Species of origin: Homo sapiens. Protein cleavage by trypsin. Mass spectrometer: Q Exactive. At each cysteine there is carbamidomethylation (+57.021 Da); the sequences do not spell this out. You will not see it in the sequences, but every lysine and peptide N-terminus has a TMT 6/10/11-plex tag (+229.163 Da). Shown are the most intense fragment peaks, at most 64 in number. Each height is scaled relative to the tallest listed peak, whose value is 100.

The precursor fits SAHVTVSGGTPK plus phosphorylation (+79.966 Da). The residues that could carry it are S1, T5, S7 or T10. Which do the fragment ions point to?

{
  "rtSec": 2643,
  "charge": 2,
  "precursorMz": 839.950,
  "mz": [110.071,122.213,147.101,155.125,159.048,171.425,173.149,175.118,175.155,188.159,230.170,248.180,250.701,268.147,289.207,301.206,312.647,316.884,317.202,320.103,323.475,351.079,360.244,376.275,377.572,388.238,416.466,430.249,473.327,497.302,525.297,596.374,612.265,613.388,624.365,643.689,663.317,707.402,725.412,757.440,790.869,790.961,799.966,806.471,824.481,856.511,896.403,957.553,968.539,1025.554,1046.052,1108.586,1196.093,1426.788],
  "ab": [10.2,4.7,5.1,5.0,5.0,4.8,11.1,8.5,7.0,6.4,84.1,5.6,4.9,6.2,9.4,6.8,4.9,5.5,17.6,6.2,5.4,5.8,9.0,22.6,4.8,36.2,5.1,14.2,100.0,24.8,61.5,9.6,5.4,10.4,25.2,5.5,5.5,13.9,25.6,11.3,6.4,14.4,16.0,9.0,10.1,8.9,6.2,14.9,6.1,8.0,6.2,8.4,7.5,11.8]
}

Putting the modification on T10 matches b8 at 968.539 and b9 at 1025.554; putting it on S7 does not. Fits T10, not T5: b5 at 725.412, b6 at 824.481 and b9 at 1025.554. The ions b2 at 388.238, b3 at 525.297 and b5 at 725.412 fit T10 and not S1. The modification sits at T10, so the peptide is SAHVTVSGGT(+79.97)PK.

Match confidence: secure
Peak assignments: 376.275 -> y1 | 473.327 -> y2 | 317.202 -> b1 | 388.238 -> b2 | 525.297 -> b3 | 624.365 -> b4 | 725.412 -> b5 | 824.481 -> b6 | 968.539 -> b8 | 1025.554 -> b9 | 613.388 -> y4-H3PO4 | 757.440 -> y6-H3PO4 | 856.511 -> y7-H3PO4 | 957.553 -> y8-H3PO4 | 707.402 -> b5-H2O | 806.471 -> b6-H2O | 1108.586 -> b10-H3PO4 | 289.207 -> a1 | 360.244 -> a2 | 497.302 -> a3 | 596.374 -> a4 | 790.961 -> p-H3PO4++ | 110.071 -> Imm-H | 230.170 -> intact tag